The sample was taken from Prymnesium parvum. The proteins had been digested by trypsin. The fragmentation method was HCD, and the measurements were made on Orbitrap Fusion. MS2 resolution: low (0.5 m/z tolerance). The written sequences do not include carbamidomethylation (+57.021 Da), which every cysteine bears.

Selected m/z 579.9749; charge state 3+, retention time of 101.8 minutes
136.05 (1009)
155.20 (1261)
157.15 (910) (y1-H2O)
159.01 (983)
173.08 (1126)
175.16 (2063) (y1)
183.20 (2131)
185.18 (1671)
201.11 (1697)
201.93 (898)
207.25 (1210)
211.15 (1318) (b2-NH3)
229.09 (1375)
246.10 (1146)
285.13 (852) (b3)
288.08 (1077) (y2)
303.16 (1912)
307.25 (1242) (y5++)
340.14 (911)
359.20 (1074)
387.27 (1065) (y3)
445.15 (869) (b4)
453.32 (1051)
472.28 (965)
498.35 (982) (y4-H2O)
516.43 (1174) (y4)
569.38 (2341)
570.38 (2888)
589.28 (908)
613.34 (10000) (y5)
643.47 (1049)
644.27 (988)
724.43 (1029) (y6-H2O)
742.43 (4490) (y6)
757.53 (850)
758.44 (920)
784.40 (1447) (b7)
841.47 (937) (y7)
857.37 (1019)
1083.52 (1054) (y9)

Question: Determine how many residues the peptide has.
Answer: 15 amino acid residues.

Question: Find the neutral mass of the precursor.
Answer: 1736.903 Da. Working: subtract the proton mass 1.00728 from the m/z, then multiply by 3.

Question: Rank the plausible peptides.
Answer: INGCPIELVEPEVLR [0.99]

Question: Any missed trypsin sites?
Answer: No missed cleavages.